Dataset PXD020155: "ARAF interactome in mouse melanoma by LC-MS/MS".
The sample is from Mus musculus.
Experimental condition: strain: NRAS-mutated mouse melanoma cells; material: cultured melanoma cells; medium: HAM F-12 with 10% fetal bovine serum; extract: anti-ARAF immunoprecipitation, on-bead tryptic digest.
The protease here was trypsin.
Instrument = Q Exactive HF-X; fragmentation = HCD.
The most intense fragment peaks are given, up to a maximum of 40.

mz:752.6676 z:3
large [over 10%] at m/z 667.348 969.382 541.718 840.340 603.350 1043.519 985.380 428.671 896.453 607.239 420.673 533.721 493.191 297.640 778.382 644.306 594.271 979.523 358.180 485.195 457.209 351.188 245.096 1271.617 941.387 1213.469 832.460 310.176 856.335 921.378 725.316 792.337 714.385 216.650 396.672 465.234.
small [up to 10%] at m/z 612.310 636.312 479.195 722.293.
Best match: RGHNEM[Oxidation]DEPMFTQPLM[Oxidation]YK
Match confidence: 0.50
Runners-up: RGHNEMDEPM[Oxidation]FTQPLM[Oxidation]YK, 0.50
Protein: 2-oxoglutarate dehydrogenase-like, mitochondrial (Ogdhl, E9Q7L0)
Residues: 517-534
Identified fragments under the best match: 297.64 -> b5++; 310.18 -> y2; 351.19 -> b3; 358.18 -> int PLM[Oxidation]; 428.67 -> b7++; 457.21 -> y3; 465.23 -> b4; 493.19 -> b8++; 541.72 -> b9++; 594.27 -> b5; 603.35 -> y5-CH4SO; 607.24 -> b10++; 636.31 -> y10++; 667.35 -> y5; 722.29 -> b12-H2O++; 778.38 -> y6-NH3; 792.34 -> b7-CH4SO; 832.46 -> y7-CH4SO; 856.34 -> b7; 896.45 -> y7; 921.38 -> b8-CH4SO; 979.52 -> y8-CH4SO; 985.38 -> b8; 1043.52 -> y8; 1213.47 -> b10; 1271.62 -> y10